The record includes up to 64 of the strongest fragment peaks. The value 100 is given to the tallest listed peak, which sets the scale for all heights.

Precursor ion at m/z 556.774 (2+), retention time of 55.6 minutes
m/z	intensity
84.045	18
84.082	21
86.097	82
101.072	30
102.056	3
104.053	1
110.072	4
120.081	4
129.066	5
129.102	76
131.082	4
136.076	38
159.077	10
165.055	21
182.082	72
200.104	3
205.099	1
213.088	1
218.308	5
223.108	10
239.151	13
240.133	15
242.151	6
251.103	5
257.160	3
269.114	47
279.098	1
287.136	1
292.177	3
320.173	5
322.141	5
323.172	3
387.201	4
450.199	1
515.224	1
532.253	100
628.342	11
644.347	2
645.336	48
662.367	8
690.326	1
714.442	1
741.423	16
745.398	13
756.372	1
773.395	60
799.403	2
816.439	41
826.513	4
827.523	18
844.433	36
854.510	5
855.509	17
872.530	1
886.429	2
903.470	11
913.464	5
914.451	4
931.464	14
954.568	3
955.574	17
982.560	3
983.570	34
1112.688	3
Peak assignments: 182.082 -> y1 +Y | 269.114 -> y2 +S | 320.173 -> b2 +RY | 532.253 -> b4 +PD | 645.336 -> b5 +I | 323.172 -> b5^2+ | 773.395 -> b6 +Q | 387.201 -> b6^2+ | 844.433 -> b7 +A | 931.464 -> b8 +S | 251.103 -> y2-H2O | 322.141 -> y3-H2O | 450.199 -> y4-H2O | 515.224 -> b4-NH3 | 756.372 -> b6-NH3 | 292.177 -> a2 | 745.398 -> a6 | 816.439 -> a7 | 903.470 -> a8 | 131.082 -> internal AS-CO | 159.077 -> internal AS | 200.104 -> internal QA | 213.088 -> internal PD | 242.151 -> internal IQ | 287.136 -> internal QAS | 84.045 -> Imm-Q-NH3 | 86.097 -> Imm-L/I | 101.072 -> Imm-Q | 136.076 -> Imm-Y
Candidate: RYPDIQASY
Reliability: 0.99
Modified residues: none; Formula: C50H73N13O16; Theoretical neutral mass: 1111.5298 Da; Share of listed intensity explained: 66%; Backbone bonds with an ion: 6 of 8; Stretches of unproven order: R1-Y2, P3-D4

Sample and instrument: This one is from Homo sapiens. Experimental condition: extract: MHC class I immunoprecipitated peptides. The peptides were analyzed without enzymatic digestion. Instrument: orbitrap.